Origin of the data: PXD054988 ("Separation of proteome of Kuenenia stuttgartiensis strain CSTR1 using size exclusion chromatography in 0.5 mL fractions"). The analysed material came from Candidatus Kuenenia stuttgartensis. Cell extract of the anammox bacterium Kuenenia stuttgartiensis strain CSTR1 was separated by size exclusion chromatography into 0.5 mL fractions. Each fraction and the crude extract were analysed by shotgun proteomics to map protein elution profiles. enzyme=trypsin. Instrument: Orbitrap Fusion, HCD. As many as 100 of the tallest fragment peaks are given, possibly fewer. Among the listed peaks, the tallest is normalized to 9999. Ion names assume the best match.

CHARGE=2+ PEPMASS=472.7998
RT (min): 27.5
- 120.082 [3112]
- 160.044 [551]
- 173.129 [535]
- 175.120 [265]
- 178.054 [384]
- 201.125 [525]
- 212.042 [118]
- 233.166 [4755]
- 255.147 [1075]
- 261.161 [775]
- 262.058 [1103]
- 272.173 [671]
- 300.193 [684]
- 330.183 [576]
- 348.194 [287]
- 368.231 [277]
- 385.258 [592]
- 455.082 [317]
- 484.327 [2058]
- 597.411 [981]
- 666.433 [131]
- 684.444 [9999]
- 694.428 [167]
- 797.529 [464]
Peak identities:
175.12  y1
272.17  y2
385.26  y3
484.33  y4
597.41  y5
684.44  y6
797.53  y7
261.16  b2
348.19  b3
255.15  y2-NH3
368.23  y3-NH3
666.43  y6-H2O
330.18  b3-H2O
233.17  a2
173.13  internal-IS-CO
201.13  internal-IS
300.19  internal-SIV
120.08  F immonium
Likeliest peptide: FISIVLPR
ID confidence: 0.99
Formula: C46H77N11O10 | Error: -0.5 ppm | Intensity explained: 91% | Bond coverage: 7 of 7 | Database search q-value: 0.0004 | Organism: Kuenenia stuttgartiensis | Observed mass: 943.585 Da